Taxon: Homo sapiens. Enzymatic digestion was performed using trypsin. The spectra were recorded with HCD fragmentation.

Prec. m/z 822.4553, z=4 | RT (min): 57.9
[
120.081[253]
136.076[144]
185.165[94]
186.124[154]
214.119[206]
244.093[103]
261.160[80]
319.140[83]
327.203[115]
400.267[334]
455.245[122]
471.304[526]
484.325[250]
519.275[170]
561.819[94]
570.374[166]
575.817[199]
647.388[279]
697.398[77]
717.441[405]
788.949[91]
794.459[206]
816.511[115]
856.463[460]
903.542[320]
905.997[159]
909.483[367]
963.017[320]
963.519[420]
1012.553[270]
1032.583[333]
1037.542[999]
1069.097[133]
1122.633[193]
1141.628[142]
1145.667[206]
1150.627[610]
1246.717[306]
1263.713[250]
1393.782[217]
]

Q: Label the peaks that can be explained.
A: {"Imm-F": 120.081, "Imm-Y": 136.076, "b3++": 186.124, "int VN": 214.119, "int DQ": 244.093, "int GNF": 319.140, "int LVN": 327.203, "y3": 400.267, "b7++": 455.245, "y4": 471.304, "b4": 484.325, "b8++": 519.275, "y5": 570.374, "b9++": 575.817, "b5": 647.388, "y12++": 697.398, "y6": 717.441, "b6": 794.459, "y7": 816.511, "y15++": 856.463, "y8": 903.542, "y16++": 905.997, "b7": 909.483, "y17++": 963.017, "y17++ isotope": 963.519, "y18++": 1012.553, "y9": 1032.583, "b8": 1037.542, "y19++": 1069.097, "a9": 1122.633, "y10": 1145.667, "b9": 1150.627, "y11": 1246.717, "b10": 1263.713, "y12": 1393.782}

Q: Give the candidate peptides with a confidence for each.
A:
1. TRIIYFDQILVNVGNFFTLESVFVAPRK: 99%

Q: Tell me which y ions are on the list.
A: y3, y4, y5, y6, y7, y8, y9, y10, y11, y12, y15, y16, y17, y18 and y19.

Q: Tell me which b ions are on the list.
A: b3, b4, b5, b6, b7, b8, b9 and b10.

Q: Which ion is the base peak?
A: Ion b8 is the peak at m/z 1037.542: the first 8 residues (TRIIYFDQ), charge 1+.

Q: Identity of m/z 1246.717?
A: The peak at m/z 1246.717 is assigned to y11, which represents the last 11 residues (TLESVFVAPRK), charge 1+.